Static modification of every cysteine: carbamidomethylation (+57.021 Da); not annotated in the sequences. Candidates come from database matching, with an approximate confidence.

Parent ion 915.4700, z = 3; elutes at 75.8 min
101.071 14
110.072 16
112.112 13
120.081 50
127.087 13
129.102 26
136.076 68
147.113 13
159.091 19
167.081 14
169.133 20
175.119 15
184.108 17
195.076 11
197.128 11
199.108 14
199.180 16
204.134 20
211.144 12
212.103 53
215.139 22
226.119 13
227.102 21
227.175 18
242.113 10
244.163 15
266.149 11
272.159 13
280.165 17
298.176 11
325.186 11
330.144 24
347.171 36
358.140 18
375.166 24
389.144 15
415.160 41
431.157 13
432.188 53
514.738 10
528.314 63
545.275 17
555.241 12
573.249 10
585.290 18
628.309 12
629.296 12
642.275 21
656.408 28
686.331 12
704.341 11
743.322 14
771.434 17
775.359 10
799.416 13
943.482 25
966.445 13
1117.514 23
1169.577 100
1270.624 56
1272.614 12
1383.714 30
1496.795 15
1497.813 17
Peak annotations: y1 147.11; y2 204.13; y6 528.31; y7 656.41; y8 771.43; y10 943.48; y12 1169.58; y12++ 585.29; y13 1270.62; y14 1383.71; y15 1496.80; b2 212.10; b3 375.17; b4 432.19; b5 545.28; b7 775.36; y1-H2O 129.10; b2-NH3 195.08; b3-NH3 358.14; b4-NH3 415.16; b6-H2O 628.31; b6-NH3 629.30; b11-H2O 1117.51; a1 127.09; a2 184.11; a3 347.17; int. LT-H2O 197.13; int. TP 199.11; int. IL-CO 199.18; int. LT 215.14; int. PGA 226.12; int. PE 227.10; int. IL 227.18; int. GLT 272.16; int. PGAV 325.19; int. PEGDDK 642.28; Q immonium 101.07; Y immonium 136.08
Assignment: (+26)-QGYGLTETTSAILITPEGDDKPGAVGK (confidence 90%)
Calculated mass: 2743.3916 Da | Precursor mass error: -1.3 ppm | Bond coverage: 15 of 26 | Observed mass: 2743.388 Da | Order not fixed by the main ion series: Q1-G2, T6-E7, T8-I12, P16-E17, G18-D19, P22-V25

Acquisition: The digest was prepared with trypsin. Run on Q Exactive, fragmented with HCD.